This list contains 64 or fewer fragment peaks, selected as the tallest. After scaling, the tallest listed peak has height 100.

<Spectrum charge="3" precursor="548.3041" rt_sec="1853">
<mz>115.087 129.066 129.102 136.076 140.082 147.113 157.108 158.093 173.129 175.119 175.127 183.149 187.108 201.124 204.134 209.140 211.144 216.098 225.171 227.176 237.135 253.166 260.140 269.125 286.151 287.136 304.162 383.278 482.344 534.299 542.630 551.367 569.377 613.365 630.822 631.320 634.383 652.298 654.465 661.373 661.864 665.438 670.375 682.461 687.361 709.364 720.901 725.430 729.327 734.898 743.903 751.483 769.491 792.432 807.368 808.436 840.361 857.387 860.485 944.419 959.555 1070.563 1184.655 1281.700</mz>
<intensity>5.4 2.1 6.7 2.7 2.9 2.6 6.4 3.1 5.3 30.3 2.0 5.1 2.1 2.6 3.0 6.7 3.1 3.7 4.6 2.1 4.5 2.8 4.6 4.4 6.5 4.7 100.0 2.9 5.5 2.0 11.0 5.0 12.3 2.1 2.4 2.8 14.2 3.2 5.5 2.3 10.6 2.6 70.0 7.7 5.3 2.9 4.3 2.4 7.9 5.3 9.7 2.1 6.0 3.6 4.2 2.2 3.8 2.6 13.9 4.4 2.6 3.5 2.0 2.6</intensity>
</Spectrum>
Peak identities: 157.108 is y1-H2O, 158.093 is y1-NH3, 173.129 is internal SL-CO, 175.119 is y1, 187.108 is internal VS, 201.124 is internal SL, 216.098 is internal SQ, 227.176 is internal LL, 253.166 is b2-NH3, 286.151 is y2-H2O, 287.136 is y2-NH3, 304.162 is y2, 383.278 is b3, 482.344 is b4, 542.630 is prec-NH3+++, 551.367 is b5-H2O, 569.377 is b5, 630.822 is y11++, 631.320 is y11++ isotope, 654.465 is a6, 661.373 is b12-H2O++, 661.864 is b12-NH3++, 665.438 is b6-NH3, 670.375 is b12++, 682.461 is b6, 687.361 is y12++, 729.327 is y6-NH3, 734.898 is b13++, 743.903 is y13++, 751.483 is b7-H2O, 769.491 is b7, 857.387 is y7-NH3, 944.419 is y8-NH3
Match: RLLVSLSQGNRDER
Certainty: secure
Not ruled out: none found
Mods: none
Calculated mass: 1641.8911 Da
Precursor error: -0.4 ppm
Share of listed intensity explained: 73%
Measured neutral mass: 1641.890 Da
Order taken from the database: Q8-D12

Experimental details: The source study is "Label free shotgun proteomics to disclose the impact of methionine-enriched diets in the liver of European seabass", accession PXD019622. Species: Dicentrarchus labrax. Sample details: material: liver; time: 85 days of feeding. The protein sample was treated with trypsin for digestion. Spectra were acquired on Q Exactive.